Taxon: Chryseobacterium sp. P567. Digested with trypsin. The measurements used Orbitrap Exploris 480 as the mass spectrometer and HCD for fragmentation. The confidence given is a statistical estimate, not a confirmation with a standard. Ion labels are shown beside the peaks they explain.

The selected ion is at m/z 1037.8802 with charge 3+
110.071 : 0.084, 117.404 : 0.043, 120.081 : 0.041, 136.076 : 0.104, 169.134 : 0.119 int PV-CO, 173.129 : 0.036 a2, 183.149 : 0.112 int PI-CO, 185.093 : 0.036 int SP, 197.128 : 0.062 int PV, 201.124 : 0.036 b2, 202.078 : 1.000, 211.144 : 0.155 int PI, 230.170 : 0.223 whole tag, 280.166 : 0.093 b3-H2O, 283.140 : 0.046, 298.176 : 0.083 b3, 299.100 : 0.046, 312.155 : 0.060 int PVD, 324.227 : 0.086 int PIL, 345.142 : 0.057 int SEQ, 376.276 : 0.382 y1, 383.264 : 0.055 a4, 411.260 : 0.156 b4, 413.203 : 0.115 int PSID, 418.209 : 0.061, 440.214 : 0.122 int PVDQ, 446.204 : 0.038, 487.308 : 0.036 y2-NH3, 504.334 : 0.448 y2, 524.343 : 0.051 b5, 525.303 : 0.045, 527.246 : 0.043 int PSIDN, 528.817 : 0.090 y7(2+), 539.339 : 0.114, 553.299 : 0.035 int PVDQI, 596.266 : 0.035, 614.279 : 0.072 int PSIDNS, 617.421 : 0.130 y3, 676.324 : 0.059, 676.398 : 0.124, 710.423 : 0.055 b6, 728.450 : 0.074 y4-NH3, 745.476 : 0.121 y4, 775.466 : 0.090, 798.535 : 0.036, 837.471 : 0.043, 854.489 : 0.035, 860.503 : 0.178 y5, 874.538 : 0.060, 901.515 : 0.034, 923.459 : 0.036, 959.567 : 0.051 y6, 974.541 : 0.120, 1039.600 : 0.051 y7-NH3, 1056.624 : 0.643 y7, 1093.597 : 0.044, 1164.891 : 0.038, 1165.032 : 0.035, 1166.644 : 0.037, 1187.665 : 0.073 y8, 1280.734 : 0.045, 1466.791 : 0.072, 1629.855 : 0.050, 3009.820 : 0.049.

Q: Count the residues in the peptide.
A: 26 amino acid residues.

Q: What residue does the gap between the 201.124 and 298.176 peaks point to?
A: The interval measures 97.052 and matches proline (P), residue mass 97.053.

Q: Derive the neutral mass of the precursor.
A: 3110.619 Da; that is (m/z − 1.00728) times 3.

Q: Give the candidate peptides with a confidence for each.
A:
1) ISPILWGSLSEQPSIDNSMPVDQIQK(+229.16) - 99%

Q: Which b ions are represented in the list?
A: b2, b3, b4, b5 and b6.